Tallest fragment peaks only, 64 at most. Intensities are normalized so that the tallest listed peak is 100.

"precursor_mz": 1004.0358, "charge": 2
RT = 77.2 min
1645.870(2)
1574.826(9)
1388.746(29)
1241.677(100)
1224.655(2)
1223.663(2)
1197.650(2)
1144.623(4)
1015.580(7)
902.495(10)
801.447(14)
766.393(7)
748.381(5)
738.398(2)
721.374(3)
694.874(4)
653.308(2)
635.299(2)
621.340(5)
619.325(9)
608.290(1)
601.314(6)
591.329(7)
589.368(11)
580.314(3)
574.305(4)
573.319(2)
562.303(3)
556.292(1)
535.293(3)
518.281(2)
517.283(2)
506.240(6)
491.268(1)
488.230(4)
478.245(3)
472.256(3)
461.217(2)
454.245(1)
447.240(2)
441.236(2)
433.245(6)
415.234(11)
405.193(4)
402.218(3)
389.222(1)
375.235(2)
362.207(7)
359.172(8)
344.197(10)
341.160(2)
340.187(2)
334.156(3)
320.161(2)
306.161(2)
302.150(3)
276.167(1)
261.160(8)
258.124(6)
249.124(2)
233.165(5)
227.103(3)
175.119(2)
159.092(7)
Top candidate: LFTAWFPELTPDTLVTR, 0.99
Mods: none | Error: +2.9 ppm | Intensity explained: 87% | Bond coverage: 13 of 16 | Source protein: Glutathione synthetase (gshB, Q7M7H8) | Organism: Photorhabdus laumondii
Peaks accounted for: {"1241.677": "y11", "1388.746": "y12", "801.447": "y7", "589.368": "y5", "415.234": "b4-H2O", "902.495": "y8", "344.197": "b3-H2O", "1574.826": "y13", "619.325": "b5", "261.160": "b2", "359.172": "internal TAW", "766.393": "b6", "362.207": "b3", "591.329": "a5", "159.092": "imm W", "1015.580": "y9", "506.240": "internal FTAW", "433.245": "b4", "601.314": "b5-H2O", "258.124": "internal AW", "233.165": "a2", "621.340": "y11++", "748.381": "b6-H2O", "1144.623": "y10", "405.193": "internal AWF", "694.874": "y12++", "302.150": "internal FTA-H2O", "334.156": "internal WF", "227.103": "internal PE", "1224.655": "y11-NH3", "306.161": "internal WF-CO", "738.398": "a6", "175.119": "y1", "653.308": "internal PELTPD", "320.161": "internal FTA", "1223.663": "y11-H2O", "341.160": "internal TAW-H2O", "340.187": "internal PEL", "1645.870": "y14", "249.124": "internal FT", "441.236": "internal PELT", "375.235": "y3", "276.167": "y2"}

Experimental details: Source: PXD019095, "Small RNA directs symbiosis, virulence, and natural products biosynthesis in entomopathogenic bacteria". Species: Photorhabdus laumondii. Proteolysis was carried out with trypsin. Data were collected on Q Exactive.